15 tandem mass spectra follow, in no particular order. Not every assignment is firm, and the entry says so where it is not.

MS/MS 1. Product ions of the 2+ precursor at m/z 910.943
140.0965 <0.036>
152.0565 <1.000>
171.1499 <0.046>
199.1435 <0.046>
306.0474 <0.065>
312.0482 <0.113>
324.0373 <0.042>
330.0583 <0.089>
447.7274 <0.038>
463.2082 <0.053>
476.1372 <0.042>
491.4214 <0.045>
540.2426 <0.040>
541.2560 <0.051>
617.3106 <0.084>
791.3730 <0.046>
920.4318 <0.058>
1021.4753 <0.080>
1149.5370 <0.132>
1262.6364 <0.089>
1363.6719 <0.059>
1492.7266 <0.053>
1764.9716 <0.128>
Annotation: {"y10": 1149.54, "y11": 1262.64, "y9": 1021.48, "y12": 1363.67, "y8": 920.43, "y13": 1492.73, "y3": 463.21, "b5-H2O": 541.26, "y7": 791.37}
Leading candidate: LSQETIQTT[Formyl]GSAIQC[Carbamidomethyl]R [low] / LSQETIQTTGS[Formyl]AIQC[Carbamidomethyl]R [very low]
These differ only in where the modification sits.

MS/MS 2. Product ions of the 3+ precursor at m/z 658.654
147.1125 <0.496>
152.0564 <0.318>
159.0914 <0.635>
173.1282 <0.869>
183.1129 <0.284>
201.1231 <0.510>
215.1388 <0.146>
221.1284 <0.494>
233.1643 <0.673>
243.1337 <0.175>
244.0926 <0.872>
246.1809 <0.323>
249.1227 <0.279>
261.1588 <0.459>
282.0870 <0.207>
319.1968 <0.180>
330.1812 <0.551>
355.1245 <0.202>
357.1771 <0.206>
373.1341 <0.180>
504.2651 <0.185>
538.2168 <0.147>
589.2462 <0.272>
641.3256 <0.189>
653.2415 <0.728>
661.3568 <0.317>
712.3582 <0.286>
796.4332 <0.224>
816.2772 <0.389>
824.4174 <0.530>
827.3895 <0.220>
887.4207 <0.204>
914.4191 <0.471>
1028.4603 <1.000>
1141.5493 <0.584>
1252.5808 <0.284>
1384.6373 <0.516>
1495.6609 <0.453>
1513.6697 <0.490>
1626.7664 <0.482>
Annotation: {"y9": 1028.46, "int. N[Deamidated]Q": 244.09, "a2": 173.13, "int. FL-CO": 233.16, "y10": 1141.55, "b3-H2O": 330.18, "y12": 1384.64, "b2": 201.12, "y1": 147.11, "int. TF-CO": 221.13, "y13": 1513.67, "y14": 1626.77, "y8": 914.42, "int. FL": 261.16, "y13-H2O": 1495.66, "y2": 246.18, "y6": 712.36, "b2-H2O": 183.11, "y11-NH3": 1252.58, "int. TF": 249.12, "y7": 827.39, "int. N[Deamidated]QL": 357.18, "y15++": 887.42, "int. EN[Deamidated]Q-H2O": 355.12, "y5": 641.33, "y4": 504.27, "int. EN[Deamidated]Q": 373.13, "int. LE": 243.13, "int. LE-CO": 215.14}
Leading candidate: VTFLEN[Deamidated]QLNSDAHEEVK [medium] / VTFLENQ[Deamidated]LNSDAHEEVK [very low]
These differ only in where the modification sits.

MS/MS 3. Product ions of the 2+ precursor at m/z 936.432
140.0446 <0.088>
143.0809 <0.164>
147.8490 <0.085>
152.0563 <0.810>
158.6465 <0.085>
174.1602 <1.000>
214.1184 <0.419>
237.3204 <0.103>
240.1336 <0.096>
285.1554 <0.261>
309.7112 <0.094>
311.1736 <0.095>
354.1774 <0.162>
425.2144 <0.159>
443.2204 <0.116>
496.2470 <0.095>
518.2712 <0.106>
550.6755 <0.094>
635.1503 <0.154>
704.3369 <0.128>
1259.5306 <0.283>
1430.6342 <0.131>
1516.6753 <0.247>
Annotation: {"b3": 214.12, "y10": 1259.53, "b4": 285.16, "y13": 1516.68, "b2": 143.08, "b6-H2O": 425.21, "y6": 704.34, "b6": 443.22, "y4": 518.27, "b7-H2O": 496.25}
Leading candidate: AAAAASAVNDYYGT[Formyl]WGQK [low]

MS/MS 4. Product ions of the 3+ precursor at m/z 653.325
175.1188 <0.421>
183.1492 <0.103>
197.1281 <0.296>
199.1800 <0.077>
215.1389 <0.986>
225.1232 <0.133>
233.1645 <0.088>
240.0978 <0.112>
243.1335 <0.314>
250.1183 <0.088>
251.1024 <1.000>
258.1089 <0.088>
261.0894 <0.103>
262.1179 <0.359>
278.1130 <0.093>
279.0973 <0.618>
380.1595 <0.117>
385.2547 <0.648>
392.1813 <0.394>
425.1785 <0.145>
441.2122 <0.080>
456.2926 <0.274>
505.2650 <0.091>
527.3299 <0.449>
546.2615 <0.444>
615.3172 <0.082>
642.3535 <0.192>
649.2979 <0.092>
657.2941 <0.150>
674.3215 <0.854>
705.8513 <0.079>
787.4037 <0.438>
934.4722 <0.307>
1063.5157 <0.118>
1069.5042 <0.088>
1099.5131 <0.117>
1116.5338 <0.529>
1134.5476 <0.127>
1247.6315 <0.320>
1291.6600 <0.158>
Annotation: {"a2": 215.14, "y3": 385.25, "y5": 527.33, "y1": 175.12, "b2": 243.13, "y4": 456.29, "y12": 1291.66, "int. FNY": 425.18, "b2-H2O": 225.12, "y10-H2O": 1063.52, "b5-H2O": 649.30}
Leading candidate: ELFNYLPLSNTDAAPIR plus an aluminium ion in place of three protons (+23.958 Da), site not determined [low]

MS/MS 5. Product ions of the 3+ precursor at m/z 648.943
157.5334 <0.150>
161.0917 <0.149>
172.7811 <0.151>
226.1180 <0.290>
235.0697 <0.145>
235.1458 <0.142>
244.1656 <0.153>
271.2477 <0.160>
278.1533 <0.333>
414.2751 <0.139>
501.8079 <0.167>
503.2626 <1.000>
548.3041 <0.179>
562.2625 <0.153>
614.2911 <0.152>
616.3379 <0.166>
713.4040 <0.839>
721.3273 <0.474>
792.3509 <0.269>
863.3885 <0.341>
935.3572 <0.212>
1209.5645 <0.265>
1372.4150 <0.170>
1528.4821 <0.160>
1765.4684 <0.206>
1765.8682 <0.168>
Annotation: {"y6": 721.33, "y8": 863.39, "y2": 278.15, "y7": 792.35, "b9": 935.36, "a2": 161.09}
Leading candidate: TSIDNSSDDFAANT[Formyl]AEMK [very low]

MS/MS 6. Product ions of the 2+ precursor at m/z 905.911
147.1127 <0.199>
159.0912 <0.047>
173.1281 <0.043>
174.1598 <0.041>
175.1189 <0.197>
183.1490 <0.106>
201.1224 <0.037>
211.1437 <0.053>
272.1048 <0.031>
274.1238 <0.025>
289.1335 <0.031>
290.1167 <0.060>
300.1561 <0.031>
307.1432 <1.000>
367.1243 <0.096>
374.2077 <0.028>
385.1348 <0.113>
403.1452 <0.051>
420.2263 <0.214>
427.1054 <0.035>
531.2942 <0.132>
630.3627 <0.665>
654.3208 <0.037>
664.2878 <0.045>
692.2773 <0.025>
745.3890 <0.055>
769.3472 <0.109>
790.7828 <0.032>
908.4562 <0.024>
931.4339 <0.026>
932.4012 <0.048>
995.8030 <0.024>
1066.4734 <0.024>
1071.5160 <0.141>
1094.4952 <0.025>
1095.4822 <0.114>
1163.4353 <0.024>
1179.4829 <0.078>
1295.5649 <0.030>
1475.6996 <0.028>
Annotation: {"y2": 307.14, "y5": 630.36, "y3": 420.23, "y1": 147.11, "y8": 1095.48, "b4-H2O": 385.13, "y6": 769.35, "int. PL-CO": 183.15, "y2-NH3": 290.12, "int. PL": 211.14, "b4": 403.15, "int. IS-CO": 173.13, "int. IS": 201.12, "y2-H2O": 289.13, "int. IC[Carbamidomethyl]": 274.12, "b10-H2O": 1163.44}
Leading candidate: EGSEISIYYDPLIC[Carbamidomethyl]K plus an aluminium ion in place of three protons (+23.958 Da), site not determined [fairly high]

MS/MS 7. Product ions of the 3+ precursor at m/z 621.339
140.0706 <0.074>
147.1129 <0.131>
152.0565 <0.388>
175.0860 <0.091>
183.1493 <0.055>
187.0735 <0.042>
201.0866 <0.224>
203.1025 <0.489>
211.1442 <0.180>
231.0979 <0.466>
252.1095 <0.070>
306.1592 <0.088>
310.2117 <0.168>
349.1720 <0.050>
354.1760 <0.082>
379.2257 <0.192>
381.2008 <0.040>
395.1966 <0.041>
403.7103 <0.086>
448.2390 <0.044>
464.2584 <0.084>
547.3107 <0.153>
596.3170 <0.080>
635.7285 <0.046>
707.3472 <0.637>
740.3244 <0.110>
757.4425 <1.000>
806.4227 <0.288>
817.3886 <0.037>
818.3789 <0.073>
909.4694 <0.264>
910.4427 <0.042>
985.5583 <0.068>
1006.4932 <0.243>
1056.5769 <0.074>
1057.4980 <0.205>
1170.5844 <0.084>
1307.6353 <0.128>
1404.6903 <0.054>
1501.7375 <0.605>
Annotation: {"y7": 757.44, "b6": 707.35, "b7": 806.42, "b9": 1006.49, "int. AE": 201.09, "y7++": 379.23, "int. PL": 211.14, "int. VPL": 310.21, "y5": 547.31, "y1": 147.11, "b7++": 403.71, "b4": 464.26, "b6++": 354.18, "y10": 1056.58, "b2": 252.11, "y9": 985.56, "int. PL-CO": 183.15, "y3": 349.17, "y4": 448.24, "b7-NH3++": 395.20}
Leading candidate: GH[Carbamidomethyl]VIDQVAEVPLVVSDK [medium] / [Carbamidomethyl]-GHVIDQVAEVPLVVSDK [very low]
These differ only in where the modification sits.

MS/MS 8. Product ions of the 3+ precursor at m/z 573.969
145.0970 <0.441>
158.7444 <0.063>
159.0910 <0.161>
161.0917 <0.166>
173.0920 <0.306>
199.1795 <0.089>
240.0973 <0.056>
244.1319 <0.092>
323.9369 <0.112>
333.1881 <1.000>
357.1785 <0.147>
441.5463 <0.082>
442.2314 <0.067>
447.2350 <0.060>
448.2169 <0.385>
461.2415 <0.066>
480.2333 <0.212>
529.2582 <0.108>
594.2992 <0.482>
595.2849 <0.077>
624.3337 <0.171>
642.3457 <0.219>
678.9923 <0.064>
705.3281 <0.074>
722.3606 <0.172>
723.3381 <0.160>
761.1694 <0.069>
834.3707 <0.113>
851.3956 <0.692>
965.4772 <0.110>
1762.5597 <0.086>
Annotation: {"y3": 333.19, "a2": 145.10, "y4": 448.22, "b2": 173.09, "b7": 642.35, "b7-H2O": 624.33, "y6": 723.34, "int. AAVD": 357.18, "y7-H2O": 834.37, "y8": 965.48, "b6": 529.26, "b3": 244.13, "y5": 595.28, "y6-H2O": 705.33}
Leading candidate: TAAVDALLIEQFN[Deamidated]TGR [medium] / TAAVDALLIEQ[Deamidated]FNTGR [very low]
These differ only in where the modification sits.

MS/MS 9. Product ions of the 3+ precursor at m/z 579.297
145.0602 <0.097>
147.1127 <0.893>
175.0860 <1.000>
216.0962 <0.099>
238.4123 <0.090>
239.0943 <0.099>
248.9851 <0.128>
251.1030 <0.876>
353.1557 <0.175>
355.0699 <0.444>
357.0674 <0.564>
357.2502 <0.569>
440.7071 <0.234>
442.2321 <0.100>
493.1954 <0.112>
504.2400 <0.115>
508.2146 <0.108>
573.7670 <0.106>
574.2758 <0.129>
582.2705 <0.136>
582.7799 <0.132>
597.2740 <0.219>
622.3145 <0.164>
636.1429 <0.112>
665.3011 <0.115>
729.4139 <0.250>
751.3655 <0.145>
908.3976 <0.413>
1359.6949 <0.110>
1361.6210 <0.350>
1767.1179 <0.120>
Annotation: {"y1": 147.11, "y3": 357.25, "b7": 908.40, "b12-H2O": 1361.62, "y7": 729.41, "b10++": 597.27, "b3": 353.16, "b8++": 504.24, "b2": 216.10}
Leading candidate: TNHYTPH[Carbamidomethyl]VEGVSPLK [medium]

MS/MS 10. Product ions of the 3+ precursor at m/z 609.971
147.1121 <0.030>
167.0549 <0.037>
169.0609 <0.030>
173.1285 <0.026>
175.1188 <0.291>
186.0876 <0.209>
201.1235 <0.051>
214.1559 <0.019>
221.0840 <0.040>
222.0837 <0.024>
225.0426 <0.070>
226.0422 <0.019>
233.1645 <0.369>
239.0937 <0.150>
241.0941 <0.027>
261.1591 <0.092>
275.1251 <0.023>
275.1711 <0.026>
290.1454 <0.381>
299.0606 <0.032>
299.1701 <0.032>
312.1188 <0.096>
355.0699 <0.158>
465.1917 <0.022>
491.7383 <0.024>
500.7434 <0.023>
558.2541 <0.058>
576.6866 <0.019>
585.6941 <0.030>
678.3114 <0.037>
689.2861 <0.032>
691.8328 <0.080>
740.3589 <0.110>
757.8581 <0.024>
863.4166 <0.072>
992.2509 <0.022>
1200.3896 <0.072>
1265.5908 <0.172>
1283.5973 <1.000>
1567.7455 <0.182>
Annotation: {"y12": 1283.60, "a2": 233.16, "y1": 175.12, "int. GQ": 186.09, "y15": 1567.75, "y12-H2O": 1265.59, "b2": 261.16, "y13++": 691.83, "y8": 863.42, "y10++": 558.25, "int. LGQ": 299.17, "y9-H2O++": 491.74, "y9++": 500.74}
Leading candidate: FLGQVPADHTS[Formyl]GSTNIR [very low] / FLGQVPADHTSGS[Formyl]TNIR [very low] / FLGQVPADHT[Formyl]SGSTNIR [very low] / FLGQVPADHTSGST[Formyl]NIR [very low]
These differ only in where the modification sits.

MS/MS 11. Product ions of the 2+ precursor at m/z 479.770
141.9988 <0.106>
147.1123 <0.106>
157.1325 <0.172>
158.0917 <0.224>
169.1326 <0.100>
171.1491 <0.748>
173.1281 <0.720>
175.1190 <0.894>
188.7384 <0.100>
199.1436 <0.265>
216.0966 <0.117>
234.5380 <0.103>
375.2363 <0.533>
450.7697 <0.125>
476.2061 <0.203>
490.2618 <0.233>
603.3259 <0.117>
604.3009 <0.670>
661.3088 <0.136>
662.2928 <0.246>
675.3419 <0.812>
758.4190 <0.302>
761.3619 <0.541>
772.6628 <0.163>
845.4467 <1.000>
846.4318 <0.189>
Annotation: {"y8": 845.45, "y1": 175.12, "y6": 675.34, "y5": 604.30, "y3": 375.24, "y4": 490.26, "y1-NH3": 158.09}
Leading candidate: LGLANN[Deamidated]SIR [high]
Cleavages seen: 6 of 8

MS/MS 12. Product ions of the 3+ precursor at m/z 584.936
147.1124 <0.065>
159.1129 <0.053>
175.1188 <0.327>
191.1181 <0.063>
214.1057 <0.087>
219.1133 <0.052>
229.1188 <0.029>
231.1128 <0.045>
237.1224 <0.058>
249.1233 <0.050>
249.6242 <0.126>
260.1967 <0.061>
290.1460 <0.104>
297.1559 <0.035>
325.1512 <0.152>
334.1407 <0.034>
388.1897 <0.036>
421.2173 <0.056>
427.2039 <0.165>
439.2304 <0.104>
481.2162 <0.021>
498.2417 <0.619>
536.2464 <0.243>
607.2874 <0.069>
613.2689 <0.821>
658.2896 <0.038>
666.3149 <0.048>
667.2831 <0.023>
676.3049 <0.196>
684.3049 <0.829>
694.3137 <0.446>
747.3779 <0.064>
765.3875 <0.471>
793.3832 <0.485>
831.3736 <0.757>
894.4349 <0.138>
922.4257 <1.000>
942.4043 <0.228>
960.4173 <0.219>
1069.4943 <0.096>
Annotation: {"b8": 922.43, "y6": 684.30, "y5": 613.27, "y7": 831.37, "y4": 498.24, "b7": 793.38, "a7": 765.39, "b6": 694.31, "y1": 175.12, "b4": 536.25, "y8-H2O": 942.40, "y8": 960.42, "b6-H2O": 676.30, "y3": 427.20, "a8": 894.43, "y4++": 249.62, "y2": 290.15, "b9": 1069.49, "y3++": 214.11, "b5": 607.29, "int. FA-CO": 191.12, "a2": 237.12, "b3": 421.22, "int. FA": 219.11, "b7-H2O++": 388.19, "y6-NH3++": 334.14, "int. VE": 229.12, "y6-NH3": 667.28, "y4-NH3": 481.22}
Leading candidate: TYRN[Deamidated]ASVEFADAHDR [fairly high]
Cleavages seen: 12 of 14

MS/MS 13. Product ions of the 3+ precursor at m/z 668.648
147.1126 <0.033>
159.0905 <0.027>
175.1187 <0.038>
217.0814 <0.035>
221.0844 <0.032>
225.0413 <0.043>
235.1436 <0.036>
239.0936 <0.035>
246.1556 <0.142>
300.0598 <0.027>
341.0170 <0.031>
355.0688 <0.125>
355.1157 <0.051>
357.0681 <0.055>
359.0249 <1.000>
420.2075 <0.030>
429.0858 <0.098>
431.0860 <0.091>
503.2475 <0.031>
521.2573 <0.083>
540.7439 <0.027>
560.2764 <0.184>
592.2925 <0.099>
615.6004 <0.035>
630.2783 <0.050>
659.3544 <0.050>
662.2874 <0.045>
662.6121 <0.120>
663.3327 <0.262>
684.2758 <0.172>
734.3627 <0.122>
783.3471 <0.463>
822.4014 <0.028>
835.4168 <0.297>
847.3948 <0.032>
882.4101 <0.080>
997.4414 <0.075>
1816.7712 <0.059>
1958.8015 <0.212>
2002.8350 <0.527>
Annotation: {"b6": 783.35, "y9": 835.42, "y7": 663.33, "b5": 684.28, "y8": 734.36, "y6": 592.29, "y5": 521.26, "b7": 882.41, "b8": 997.44, "b2": 355.12, "y1": 147.11, "y5-H2O": 503.25, "y4": 420.21, "b9-H2O++": 540.74}
Leading candidate: C[Carbamidomethyl]H[Carbamidomethyl]DTLVVDTATAAATSGEK [medium] / [Carbamidomethyl]-C[Carbamidomethyl]HDTLVVDTATAAATSGEK [very low]
These differ only in where the modification sits.

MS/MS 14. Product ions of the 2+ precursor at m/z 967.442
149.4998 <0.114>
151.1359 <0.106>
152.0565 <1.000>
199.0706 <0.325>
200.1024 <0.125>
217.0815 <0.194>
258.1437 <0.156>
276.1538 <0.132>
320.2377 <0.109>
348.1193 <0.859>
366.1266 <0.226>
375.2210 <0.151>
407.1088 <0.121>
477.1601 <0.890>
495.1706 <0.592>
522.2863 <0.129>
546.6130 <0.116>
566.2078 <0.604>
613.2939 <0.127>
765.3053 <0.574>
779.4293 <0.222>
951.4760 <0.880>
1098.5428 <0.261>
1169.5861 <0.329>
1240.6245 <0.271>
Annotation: {"b4-H2O": 477.16, "y9": 951.48, "b3-H2O": 348.12, "b5": 566.21, "b4": 495.17, "b7": 765.31, "y11": 1169.59, "int. SE-H2O": 199.07, "y12": 1240.62, "y10": 1098.54, "b3": 366.13, "y7": 779.43, "int. SE": 217.08, "y2-H2O": 258.14, "y3": 375.22, "y2": 276.15, "y4": 522.29, "int. AQ": 200.10}
Leading candidate: [Formyl]-SYSEAQAAFGDGSLFVEK [fairly high]
Cleavages seen: 11 of 17

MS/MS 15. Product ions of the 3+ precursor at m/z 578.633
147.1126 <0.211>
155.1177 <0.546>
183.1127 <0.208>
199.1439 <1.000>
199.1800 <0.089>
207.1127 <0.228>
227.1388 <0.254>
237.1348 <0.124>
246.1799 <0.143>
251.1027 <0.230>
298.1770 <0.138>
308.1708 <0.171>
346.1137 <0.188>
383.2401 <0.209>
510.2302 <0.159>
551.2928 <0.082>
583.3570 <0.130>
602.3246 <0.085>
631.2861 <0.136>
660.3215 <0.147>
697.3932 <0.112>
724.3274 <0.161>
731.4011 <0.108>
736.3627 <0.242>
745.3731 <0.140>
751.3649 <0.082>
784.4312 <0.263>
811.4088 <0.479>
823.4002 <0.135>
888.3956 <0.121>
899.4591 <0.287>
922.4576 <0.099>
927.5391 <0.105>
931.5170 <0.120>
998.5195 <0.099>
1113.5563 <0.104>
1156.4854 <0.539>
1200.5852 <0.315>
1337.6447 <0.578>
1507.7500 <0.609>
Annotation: {"a2": 199.14, "y14": 1507.75, "y12": 1337.64, "y11": 1200.59, "y8": 899.46, "y7": 784.43, "b2": 227.14, "b7": 736.36, "y1": 147.11, "y3": 383.24, "int. AVH": 308.17, "y12-H2O++": 660.32, "y2": 246.18, "y14-H2O++": 745.37, "b3": 298.18, "y5": 583.36, "int. VH": 237.13, "y6": 697.39, "y10": 1113.56, "y9": 998.52}
Leading candidate: [Delta:H(2)C(2)]-TVAVHSDVDSNSLHVK [fairly high]
Cleavages seen: 13 of 15

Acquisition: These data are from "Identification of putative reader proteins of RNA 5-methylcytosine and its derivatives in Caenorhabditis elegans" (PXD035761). Source organism: Caenorhabditis elegans. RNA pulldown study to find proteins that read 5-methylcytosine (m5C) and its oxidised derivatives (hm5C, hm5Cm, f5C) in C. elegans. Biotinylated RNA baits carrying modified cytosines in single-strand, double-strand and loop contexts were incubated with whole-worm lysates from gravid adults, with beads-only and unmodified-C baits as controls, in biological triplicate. The proteins were cleaved with trypsin. Analysis was carried out on Q Exactive. The peak lists were processed by MaxQuant, which moves fragments of known charge to their 1+ m/z.